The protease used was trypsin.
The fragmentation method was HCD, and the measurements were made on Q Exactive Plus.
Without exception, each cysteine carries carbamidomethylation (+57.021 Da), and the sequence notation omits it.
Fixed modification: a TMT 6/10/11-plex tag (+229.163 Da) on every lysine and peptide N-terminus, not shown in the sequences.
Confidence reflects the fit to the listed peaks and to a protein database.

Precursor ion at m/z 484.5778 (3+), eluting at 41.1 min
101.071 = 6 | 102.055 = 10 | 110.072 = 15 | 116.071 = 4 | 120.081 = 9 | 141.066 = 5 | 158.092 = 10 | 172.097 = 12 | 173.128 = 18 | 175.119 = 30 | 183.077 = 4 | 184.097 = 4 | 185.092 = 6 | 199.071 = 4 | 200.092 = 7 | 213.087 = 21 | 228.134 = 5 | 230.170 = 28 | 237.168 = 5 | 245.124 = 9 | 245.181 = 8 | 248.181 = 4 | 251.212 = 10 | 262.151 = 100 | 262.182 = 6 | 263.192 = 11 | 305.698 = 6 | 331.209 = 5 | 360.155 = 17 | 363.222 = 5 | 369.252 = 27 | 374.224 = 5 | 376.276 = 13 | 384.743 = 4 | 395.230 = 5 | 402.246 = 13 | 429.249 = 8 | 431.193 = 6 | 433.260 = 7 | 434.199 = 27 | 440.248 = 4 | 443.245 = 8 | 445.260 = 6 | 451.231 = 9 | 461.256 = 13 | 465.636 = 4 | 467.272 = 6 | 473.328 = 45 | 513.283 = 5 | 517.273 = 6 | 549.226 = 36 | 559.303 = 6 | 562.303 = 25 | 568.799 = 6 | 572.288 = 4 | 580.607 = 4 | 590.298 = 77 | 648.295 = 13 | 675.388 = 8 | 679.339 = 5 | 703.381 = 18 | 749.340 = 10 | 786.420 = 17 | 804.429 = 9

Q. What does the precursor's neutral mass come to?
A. From (m/z − 1.00728) × 3 we get 1450.712 Da.

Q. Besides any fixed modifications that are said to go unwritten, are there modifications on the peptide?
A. Modifications to report: none.

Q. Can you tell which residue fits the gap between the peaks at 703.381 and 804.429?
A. For a gap of 101.048, the match is threonine (T), with residue mass 101.048.

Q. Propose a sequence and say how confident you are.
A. GSSELTVDGDSR (confidence 99%)

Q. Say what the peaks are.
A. {"175.119": "y(1)", "262.151": "y(2)", "434.199": "y(4)", "549.226": "y(5)", "648.295": "y(6)", "749.340": "y(7)", "374.224": "b(2)", "461.256": "b(3)", "590.298": "b(4)", "703.381": "b(5)", "804.429": "b(6)", "158.092": "y(1)-NH3", "245.124": "y(2)-NH3", "360.155": "y(3)-NH3", "443.245": "b(3)-H2O", "572.288": "b(4)-H2O", "786.420": "b(6)-H2O", "433.260": "a(3)", "562.303": "a(4)", "675.388": "a(5)", "102.055": "imm. E", "230.170": "intact tag"}

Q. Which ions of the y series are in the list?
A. y1, y2, y4, y5, y6 and y7.

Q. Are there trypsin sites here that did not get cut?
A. It has none.